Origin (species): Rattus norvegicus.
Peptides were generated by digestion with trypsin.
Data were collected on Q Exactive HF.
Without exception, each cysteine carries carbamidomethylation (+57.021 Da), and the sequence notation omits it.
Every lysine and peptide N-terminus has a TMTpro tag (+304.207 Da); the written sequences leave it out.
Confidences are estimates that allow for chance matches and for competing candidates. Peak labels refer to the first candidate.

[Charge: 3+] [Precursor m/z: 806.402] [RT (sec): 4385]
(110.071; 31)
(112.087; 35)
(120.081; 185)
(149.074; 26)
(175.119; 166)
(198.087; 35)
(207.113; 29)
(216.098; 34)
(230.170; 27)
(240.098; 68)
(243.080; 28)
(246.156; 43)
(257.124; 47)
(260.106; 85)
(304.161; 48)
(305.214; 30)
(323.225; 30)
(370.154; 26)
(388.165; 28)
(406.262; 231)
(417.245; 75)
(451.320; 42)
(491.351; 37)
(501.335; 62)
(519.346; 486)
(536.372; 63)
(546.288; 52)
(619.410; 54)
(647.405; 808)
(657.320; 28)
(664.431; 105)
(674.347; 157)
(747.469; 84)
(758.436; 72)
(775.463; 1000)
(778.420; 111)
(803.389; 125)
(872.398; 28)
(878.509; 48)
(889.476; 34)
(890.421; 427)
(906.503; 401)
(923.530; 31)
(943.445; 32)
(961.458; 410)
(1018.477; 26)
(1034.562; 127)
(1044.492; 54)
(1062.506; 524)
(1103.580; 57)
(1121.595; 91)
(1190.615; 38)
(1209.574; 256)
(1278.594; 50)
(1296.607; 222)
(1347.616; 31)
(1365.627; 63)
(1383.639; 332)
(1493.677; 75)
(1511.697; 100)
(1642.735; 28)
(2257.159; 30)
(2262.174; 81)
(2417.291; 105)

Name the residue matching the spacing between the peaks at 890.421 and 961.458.
The observed gap, 71.037, agrees with the residue mass of alanine (A), 71.037.

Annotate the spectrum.
175.119 = y1 +R; 304.161 = y2 +E; 417.245 = y3 +L; 546.288 = y4 +E; 674.347 = y5 +Q; 803.389 = y6 +E; 890.421 = y7 +S; 961.458 = y8 +A; 1062.506 = y9 +T; 1209.574 = y10 +F; 1296.607 = y11 +S; 1383.639 = y12 +S; 1511.697 = y13 +Q; 1642.735 = y14 +M; 406.262 = b1 +T; 519.346 = b2 +I; 647.405 = b3 +Q; 775.463 = b4 +Q; 906.503 = b5 +M; 1034.562 = b6 +Q; 1121.595 = b7 +S; 657.320 = y5-NH3; 943.445 = y8-H2O; 1044.492 = y9-H2O; 1278.594 = y11-H2O; 1365.627 = y12-H2O; 1493.677 = y13-H2O; 501.335 = b2-H2O; 758.436 = b4-NH3; 889.476 = b5-NH3; 1103.580 = b7-H2O; 1190.615 = b8-H2O; 491.351 = a2; 619.410 = a3; 747.469 = a4; 878.509 = a5; 198.087 = int QS-H2O; 216.098 = int QS; 257.124 = int QQ; 260.106 = int QM; 388.165 = int QQM; 112.087 = imm(R-NH3); 120.081 = imm(F); 305.214 = intact tag

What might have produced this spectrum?
TIQQMQSSFTASEQELER
Confidence: 99%

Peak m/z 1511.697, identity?
Assignment for m/z 1511.697: y13, i.e. the last 13 residues (QSSFTASEQELER), charge 1+.